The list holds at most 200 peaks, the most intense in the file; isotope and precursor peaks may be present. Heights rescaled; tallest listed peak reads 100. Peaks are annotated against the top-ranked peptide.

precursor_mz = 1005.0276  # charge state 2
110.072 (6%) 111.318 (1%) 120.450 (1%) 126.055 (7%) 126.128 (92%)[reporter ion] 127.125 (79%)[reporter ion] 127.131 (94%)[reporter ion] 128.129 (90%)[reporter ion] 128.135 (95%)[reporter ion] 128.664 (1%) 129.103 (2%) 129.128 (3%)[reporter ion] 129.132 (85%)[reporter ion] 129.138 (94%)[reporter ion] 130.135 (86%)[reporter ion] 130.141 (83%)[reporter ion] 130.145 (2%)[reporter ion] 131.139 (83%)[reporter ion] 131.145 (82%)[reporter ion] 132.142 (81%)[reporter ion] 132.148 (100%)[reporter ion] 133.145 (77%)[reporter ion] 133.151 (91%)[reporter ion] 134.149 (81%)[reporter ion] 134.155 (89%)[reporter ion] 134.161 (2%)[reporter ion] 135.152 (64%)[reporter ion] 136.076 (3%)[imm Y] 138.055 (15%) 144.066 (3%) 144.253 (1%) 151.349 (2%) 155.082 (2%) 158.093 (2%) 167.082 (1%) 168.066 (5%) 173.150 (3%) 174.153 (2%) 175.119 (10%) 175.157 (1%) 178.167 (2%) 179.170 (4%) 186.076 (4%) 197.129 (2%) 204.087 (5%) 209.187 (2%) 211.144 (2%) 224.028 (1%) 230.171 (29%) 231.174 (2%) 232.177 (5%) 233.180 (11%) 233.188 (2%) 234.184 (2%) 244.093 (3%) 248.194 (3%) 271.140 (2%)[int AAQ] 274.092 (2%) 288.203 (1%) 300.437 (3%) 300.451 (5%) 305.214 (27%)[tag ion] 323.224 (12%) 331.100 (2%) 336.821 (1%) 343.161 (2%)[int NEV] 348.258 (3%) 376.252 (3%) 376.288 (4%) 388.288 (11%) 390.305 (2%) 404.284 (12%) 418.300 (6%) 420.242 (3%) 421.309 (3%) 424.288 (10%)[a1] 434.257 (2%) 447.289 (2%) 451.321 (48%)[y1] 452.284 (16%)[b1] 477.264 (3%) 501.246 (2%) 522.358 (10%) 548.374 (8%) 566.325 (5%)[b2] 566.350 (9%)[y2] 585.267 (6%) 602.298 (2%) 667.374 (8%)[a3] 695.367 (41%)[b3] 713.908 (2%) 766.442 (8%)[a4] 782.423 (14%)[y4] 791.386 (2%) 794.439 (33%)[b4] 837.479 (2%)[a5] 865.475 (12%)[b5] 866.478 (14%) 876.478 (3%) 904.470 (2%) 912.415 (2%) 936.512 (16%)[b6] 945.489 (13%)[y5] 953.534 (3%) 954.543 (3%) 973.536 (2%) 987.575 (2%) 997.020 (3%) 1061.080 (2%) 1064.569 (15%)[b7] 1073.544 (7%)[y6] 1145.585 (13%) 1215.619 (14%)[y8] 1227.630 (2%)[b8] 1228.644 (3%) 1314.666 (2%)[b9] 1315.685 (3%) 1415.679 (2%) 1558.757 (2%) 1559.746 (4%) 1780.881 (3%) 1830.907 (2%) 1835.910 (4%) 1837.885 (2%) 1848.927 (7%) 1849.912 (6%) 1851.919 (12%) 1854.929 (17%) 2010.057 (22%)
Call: (tmtpro)-FNEVAAQYSEDK(tmtpro)
Assignment confidence: 99%
Modifications: a TMTpro tag on the N-terminus and a TMTpro tag on K12
Chemical formula: C77[13C]14H139N17[15N]4O29
Calculated mass: 2008.0399 Da
Mass error: +0.4 ppm
Cleavages seen: 11 of 11
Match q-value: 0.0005
Source protein: Peptidyl-prolyl cis-trans isomerase NIMA-interacting 4 (PIN4, Q9Y237)
Position in protein: 64-75
Species: Homo sapiens
Order taken from the database: none

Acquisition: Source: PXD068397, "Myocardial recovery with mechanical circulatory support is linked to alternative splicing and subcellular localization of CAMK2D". This sample is of Homo sapiens origin. The proteins had been digested by trypsin. Analysis was carried out on Q Exactive HF-X. Note that fragments of known charge are reported as if singly charged.